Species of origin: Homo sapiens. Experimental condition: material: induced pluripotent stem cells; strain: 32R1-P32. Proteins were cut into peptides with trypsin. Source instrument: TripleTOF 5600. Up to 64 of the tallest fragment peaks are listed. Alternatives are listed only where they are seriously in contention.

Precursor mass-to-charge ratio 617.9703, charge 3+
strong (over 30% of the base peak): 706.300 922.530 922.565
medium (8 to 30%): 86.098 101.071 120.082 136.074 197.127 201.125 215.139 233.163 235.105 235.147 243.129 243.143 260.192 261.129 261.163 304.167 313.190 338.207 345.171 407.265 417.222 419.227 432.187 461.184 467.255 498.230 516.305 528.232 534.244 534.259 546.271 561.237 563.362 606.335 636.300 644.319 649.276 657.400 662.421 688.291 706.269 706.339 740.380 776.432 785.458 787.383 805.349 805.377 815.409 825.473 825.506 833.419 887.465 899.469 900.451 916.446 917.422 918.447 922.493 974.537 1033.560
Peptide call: ELLESNFTLVGDDGTNK (0.90)
Modified residues: none; Chemical formula: C79H126N20O31; Mass error: -0.4 ppm; Backbone bonds with an ion: 7 of 16; From protein: PAT complex subunit CCDC47 (CCDC47, Q96A33); Measured neutral mass: 1850.889 Da; Residues whose order the peaks leave open: E1-F7, G14-K17
Fragment assignments: 86.098 -> imm L/I | 120.082 -> imm F | 215.139 -> a2 | 338.207 -> b3-H2O | 345.171 -> y3-NH3 | 419.227 -> y4 | 467.255 -> b4-H2O | 534.259 -> y5 | 649.276 -> y6 | 688.291 -> y7-H2O | 706.300 -> y7 | 805.377 -> y8 | 815.409 -> b7-H2O | 833.419 -> b7 | 900.451 -> y9-H2O | 916.446 -> b8-H2O | 917.422 -> b8-NH3 | 918.447 -> y9